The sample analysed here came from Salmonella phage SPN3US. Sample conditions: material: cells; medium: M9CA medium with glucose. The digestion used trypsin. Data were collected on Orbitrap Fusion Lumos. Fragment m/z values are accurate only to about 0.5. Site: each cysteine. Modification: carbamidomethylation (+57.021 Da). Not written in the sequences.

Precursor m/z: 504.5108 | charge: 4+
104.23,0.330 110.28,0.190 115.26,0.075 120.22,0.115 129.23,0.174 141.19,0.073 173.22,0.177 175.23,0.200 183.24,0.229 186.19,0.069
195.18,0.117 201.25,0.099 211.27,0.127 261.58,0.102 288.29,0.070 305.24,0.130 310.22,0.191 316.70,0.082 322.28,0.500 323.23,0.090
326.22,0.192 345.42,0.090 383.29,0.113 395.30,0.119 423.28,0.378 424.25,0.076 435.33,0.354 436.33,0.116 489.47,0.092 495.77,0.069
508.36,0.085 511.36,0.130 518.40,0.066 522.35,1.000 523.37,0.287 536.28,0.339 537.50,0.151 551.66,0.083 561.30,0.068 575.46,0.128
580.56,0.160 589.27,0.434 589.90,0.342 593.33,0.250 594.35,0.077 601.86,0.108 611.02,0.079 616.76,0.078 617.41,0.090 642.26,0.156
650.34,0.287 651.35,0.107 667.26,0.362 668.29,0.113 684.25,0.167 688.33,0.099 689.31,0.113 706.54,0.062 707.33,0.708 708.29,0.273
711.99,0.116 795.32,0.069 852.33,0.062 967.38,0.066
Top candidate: HGDIIMKPLDGMGGASIFR, probability 99%
Modifications: none; Chemical formula: C88H143N25O25S2; Monoisotopic mass: 2014.0128 Da; Precursor mass error: +0.6 ppm; Explained intensity: 65%; Bond coverage: 14 of 18; Measured neutral mass: 2014.014 Da
Matched peaks: 175.23 is y1 +R | 322.28 is y2 +F | 435.33 is y3 +I | 522.35 is y4 +S | 593.33 is y5 +A | 650.34 is y6 +G | 707.33 is y7 +G | 611.02 is y12++ | 195.18 is b2 +HG | 310.22 is b3 +D | 423.28 is b4 +I | 536.28 is b5 +I | 667.26 is b6 +M | 795.32 is b7 +K | 589.27 is b11++ | 711.99 is b14++ +MGG | 305.24 is y2-NH3 | 575.46 is y5-H2O | 518.40 is b5-H2O | 580.56 is b11-H2O++ | 508.36 is a5 | 104.23 is immonium M | 120.22 is immonium F | 424.25 is b4 isotope | 436.33 is y3 isotope | 523.37 is y4 isotope | 594.35 is y5 isotope | 651.35 is y6 isotope | 668.29 is b6 isotope | 708.29 is y7 isotope